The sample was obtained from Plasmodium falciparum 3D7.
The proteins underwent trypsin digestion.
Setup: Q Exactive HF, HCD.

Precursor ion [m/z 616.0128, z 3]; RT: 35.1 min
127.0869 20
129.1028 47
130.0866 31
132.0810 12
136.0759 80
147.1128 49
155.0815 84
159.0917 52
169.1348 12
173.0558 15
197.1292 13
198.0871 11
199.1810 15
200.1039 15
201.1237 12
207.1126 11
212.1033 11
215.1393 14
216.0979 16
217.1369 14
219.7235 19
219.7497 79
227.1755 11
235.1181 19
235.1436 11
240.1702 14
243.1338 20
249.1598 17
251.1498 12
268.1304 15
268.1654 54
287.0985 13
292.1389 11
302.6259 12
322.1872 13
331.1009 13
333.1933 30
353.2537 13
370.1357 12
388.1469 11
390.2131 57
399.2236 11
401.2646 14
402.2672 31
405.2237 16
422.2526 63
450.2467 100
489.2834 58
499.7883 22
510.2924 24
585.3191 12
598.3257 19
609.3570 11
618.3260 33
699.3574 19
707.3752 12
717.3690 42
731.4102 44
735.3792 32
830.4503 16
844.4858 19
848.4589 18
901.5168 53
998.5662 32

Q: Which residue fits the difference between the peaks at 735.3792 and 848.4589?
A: The residue mass of leucine or isoleucine (L/I) is 113.0841, which matches the gap of 113.0797.

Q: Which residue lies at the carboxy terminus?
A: Lysine [K].

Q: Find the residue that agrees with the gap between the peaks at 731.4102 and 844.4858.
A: A residue mass of 113.0841, that of leucine or isoleucine (L/I), matches the observed gap of 113.0756.

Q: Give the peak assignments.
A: 147.1128 y1 +K, 333.1933 y2 +W, 390.2131 y3 +G, 489.2834 y4 +V, 618.3260 y5 +E, 731.4102 y6 +L, 844.4858 y7 +L, 901.5168 y8 +G, 998.5662 y9 +P, 499.7883 y9(2+), 200.1039 b3 +GAA, 450.2467 b5 +LH, 735.3792 b8 +PST, 848.4589 b9 +I, 129.1028 y1-18, 130.0866 y1-17, 717.3690 b8-18, 830.4503 b9-18, 422.2526 a5, 127.0869 PG-28 internal, 155.0815 PG internal, 197.1292 TI-18 internal, 199.1810 LL-28 internal, 215.1393 TI internal, 227.1755 LL internal, 235.1181 HP internal, 243.1338 LE internal, 251.1498 LH internal, 268.1654 IPG internal, 322.1872 ALH internal, 399.2236 PSTI internal, 510.2924 PGLLE internal, 159.0917 W immonium

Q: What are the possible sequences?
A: GAALHPSTIPGLLEVGWK
Assignment confidence: confident, 99%
Not ruled out: none close

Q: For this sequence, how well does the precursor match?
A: Using the theoretical m/z of 616.0122, one obtains an error of +0.9 ppm.

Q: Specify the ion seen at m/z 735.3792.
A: Peak m/z 735.3792 -> b8: the first 8 residues (GAALHPST), charge 1+.

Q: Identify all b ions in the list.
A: b3, b5, b8 and b9.